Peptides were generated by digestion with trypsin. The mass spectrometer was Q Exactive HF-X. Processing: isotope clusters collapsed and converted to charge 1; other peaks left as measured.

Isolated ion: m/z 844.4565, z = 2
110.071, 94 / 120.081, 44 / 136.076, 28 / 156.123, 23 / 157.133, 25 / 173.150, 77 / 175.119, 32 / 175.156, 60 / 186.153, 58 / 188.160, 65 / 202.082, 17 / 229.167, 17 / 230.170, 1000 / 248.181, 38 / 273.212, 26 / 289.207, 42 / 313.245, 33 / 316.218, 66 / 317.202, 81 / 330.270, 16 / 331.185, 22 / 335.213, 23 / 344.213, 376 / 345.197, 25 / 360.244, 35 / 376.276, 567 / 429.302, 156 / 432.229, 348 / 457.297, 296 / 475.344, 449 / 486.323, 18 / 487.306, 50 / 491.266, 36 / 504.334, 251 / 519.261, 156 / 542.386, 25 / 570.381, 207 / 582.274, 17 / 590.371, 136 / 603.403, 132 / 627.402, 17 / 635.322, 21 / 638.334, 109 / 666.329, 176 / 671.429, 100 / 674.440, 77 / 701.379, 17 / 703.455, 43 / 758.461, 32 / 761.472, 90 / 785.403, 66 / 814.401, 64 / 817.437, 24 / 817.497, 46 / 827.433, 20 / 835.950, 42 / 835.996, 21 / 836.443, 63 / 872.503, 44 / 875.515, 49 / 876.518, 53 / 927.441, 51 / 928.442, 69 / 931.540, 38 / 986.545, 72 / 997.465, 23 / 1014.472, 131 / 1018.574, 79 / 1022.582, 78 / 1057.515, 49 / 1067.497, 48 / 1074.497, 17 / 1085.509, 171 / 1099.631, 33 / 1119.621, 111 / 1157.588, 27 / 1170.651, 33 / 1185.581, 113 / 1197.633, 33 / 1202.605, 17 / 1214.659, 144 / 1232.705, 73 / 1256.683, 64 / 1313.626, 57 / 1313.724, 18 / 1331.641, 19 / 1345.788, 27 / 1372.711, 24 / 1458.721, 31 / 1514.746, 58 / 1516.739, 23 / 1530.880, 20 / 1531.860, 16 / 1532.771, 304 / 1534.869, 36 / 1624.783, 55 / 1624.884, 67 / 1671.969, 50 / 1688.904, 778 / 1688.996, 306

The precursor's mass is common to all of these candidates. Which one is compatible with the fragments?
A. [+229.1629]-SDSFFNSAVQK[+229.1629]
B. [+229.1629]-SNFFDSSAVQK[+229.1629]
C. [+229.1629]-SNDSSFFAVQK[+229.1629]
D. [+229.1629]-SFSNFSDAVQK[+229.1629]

Choose A, [+229.1629]-SDSFFNSAVQK[+229.1629].

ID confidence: secure, 99%
Explained peaks: {"imm F": 120.081, "cleaved tag": 230.170, "a(1)": 289.207, "b(1)": 317.202, "y(1)": 376.276, "b(2)": 432.229, "y(2)-H2O": 486.323, "y(2)-NH3": 487.306, "a(3)": 491.266, "y(2)": 504.334, "b(3)": 519.261, "y(3)": 603.403, "a(4)": 638.334, "b(4)": 666.329, "y(4)": 674.440, "y(5)": 761.472, "precursor-NH3 2+": 835.950, "y(6)": 875.515, "y(6) 13C": 876.518, "b(6)": 927.441, "b(7)": 1014.472, "y(7)": 1022.582, "a(8)": 1057.515, "b(8)-H2O": 1067.497, "b(8)": 1085.509, "y(9)": 1256.683}